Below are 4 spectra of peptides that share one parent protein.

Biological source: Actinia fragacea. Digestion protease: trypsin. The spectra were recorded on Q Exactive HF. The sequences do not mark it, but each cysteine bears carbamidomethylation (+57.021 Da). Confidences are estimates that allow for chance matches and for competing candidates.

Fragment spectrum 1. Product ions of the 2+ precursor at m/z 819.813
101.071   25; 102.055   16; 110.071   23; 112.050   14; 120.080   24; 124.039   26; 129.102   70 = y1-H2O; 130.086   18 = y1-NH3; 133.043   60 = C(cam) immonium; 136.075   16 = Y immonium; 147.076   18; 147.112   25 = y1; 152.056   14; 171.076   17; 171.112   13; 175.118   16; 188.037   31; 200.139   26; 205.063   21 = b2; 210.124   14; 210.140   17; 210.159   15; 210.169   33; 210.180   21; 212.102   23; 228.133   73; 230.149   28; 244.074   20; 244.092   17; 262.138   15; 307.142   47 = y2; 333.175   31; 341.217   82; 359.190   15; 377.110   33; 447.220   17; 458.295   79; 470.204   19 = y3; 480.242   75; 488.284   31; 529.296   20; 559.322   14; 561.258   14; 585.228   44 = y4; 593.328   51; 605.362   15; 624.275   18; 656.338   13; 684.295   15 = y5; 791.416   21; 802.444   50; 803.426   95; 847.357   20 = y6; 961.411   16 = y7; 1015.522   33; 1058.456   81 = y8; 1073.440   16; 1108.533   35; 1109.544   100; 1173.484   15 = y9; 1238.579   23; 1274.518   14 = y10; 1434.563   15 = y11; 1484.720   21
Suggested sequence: GM(ox)CTDPNYVDYCK
Conf.: almost certain

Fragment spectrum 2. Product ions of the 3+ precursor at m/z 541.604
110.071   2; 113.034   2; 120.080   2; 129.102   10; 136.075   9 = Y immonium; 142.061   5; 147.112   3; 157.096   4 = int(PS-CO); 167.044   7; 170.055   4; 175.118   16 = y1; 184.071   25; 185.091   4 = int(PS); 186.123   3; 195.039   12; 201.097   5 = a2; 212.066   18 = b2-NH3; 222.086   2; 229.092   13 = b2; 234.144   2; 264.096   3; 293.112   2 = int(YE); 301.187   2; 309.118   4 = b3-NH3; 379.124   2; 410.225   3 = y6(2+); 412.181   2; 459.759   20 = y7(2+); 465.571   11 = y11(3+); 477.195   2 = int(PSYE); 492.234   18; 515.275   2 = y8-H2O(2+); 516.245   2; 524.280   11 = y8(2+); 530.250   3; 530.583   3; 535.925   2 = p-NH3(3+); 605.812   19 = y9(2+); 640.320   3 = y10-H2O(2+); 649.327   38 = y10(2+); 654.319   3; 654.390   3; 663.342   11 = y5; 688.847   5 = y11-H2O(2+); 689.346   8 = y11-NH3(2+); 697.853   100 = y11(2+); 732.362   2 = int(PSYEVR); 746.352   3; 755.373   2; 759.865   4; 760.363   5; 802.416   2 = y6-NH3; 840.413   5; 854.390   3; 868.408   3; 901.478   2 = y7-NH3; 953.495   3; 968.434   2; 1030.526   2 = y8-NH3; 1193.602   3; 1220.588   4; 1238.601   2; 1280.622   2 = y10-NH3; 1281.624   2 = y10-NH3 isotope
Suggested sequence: NNPSYEVRPVYER
Conf.: almost certain

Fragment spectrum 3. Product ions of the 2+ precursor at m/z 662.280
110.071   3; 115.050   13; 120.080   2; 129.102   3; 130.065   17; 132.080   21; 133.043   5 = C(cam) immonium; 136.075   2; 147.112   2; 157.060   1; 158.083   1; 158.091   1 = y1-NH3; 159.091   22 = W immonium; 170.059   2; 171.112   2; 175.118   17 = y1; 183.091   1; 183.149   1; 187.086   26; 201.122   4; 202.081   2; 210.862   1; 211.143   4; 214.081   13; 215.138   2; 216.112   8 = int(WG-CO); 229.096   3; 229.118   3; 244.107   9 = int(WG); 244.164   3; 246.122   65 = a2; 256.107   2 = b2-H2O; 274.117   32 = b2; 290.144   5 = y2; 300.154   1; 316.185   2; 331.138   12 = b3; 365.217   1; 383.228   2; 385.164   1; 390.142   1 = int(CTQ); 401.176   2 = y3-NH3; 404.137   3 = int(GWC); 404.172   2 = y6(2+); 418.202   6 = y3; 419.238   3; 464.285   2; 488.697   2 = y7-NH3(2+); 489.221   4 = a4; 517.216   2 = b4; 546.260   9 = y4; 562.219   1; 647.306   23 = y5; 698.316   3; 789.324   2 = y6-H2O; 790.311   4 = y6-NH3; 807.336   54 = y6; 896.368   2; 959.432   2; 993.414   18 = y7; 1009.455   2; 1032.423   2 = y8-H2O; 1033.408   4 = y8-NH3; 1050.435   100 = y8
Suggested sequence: SWGWCTQQDR
Conf.: almost certain

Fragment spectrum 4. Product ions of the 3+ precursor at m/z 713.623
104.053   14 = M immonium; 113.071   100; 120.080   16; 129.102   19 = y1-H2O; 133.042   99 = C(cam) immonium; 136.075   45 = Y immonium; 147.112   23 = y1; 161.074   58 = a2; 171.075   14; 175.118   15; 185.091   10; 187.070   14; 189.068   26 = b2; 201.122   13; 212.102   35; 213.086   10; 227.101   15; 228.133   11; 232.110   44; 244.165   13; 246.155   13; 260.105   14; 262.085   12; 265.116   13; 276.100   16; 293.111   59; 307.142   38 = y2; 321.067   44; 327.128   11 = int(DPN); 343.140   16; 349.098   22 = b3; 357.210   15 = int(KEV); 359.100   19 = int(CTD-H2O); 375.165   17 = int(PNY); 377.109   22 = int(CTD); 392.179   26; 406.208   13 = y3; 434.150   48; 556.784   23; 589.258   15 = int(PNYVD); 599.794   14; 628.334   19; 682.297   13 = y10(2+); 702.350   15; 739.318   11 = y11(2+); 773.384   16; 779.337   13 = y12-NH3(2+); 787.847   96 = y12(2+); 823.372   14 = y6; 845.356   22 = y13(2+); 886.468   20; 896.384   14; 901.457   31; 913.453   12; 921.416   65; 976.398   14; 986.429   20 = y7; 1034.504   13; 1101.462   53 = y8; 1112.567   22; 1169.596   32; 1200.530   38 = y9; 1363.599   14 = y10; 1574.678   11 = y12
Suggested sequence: GMCTDPNYVDYCKEVCK
Conf.: highly likely

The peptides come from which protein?
Metalloendopeptidase (LOC116290089, A0A6P8HBG8, Actinia tenebrosa).

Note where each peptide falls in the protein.
NNPSYEVRPVYER (258-270), SWGWCTQQDR (528-537), GMCTDPNYVDYCK (580-592), GMCTDPNYVDYCKEVCK (580-596).

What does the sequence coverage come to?
40 of 602 residues covered (7%).